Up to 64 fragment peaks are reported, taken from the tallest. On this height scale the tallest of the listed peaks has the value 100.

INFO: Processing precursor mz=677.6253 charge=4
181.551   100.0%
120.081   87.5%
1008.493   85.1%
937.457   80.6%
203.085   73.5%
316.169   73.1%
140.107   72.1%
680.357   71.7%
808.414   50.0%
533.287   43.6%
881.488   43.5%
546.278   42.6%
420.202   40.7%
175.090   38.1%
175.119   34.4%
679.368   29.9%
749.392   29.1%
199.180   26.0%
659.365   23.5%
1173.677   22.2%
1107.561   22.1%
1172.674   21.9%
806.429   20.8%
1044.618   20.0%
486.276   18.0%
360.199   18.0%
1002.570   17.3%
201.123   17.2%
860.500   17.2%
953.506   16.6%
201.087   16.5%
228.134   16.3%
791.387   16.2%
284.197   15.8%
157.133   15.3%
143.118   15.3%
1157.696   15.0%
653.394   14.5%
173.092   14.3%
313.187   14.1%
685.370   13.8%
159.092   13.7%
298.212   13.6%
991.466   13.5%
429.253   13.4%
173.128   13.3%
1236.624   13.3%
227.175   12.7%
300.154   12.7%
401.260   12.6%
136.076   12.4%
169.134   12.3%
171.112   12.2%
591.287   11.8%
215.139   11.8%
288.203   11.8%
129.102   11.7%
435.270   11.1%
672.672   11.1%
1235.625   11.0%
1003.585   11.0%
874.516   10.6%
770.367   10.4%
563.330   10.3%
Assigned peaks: 175.119 is y(1) | 420.202 is y(3) | 533.287 is y(4) | 680.357 is y(5) | 808.414 is y(6) | 937.457 is y(7) | 1008.493 is y(8) | 1107.561 is y(9) | 1235.625 is y(10) | 203.085 is b(2) | 316.169 is b(3) | 429.253 is b(4) | 486.276 is b(5) | 791.387 is y(6)-NH3 | 991.466 is y(8)-NH3 | 175.090 is a(2) | 401.260 is a(4) | 143.118 is int(IG-CO) | 171.112 is int(IG) | 173.092 is int(AE-CO) | 199.180 is int(LI-CO) | 201.087 is int(AE) | 227.175 is int(LI) | 228.134 is int(QV) | 284.197 is int(LIG) | 298.212 is int(LK[+56.0262]) | 300.154 is int(VAE) | 313.187 is int(K[+56.0262]Q) | 120.081 is F immonium | 1236.624 is y(10) iso1
Top candidate: MALIGLGVSHPVLK[+56.0262]QVAEQFLNMR 85%
Error: +0.3 ppm
Backbone bonds with an ion: 13 of 23
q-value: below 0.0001
Protein match: Cytochrome b-c1 complex subunit 2, mitochondrial (UQCRC2, P22695)
Location: 218-241
Neutral mass: 2706.472 Da

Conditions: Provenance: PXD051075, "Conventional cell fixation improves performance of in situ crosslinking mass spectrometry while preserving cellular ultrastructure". Species in the dataset: Escherichia coli and Homo sapiens. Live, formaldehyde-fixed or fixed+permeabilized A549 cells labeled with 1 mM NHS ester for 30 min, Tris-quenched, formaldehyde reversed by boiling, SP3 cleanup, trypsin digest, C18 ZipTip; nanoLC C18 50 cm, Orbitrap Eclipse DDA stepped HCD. Sample conditions: strain: A549; material: cells; treatment: 4% formaldehyde fixation; dose: 1 mM labeling reagent; time: 30 min labeling; medium: Ham's F-12K with 10% FBS. The protein sample was treated with trypsin for digestion. Spectra were acquired by HCD fragmentation; the instrument was Orbitrap Eclipse.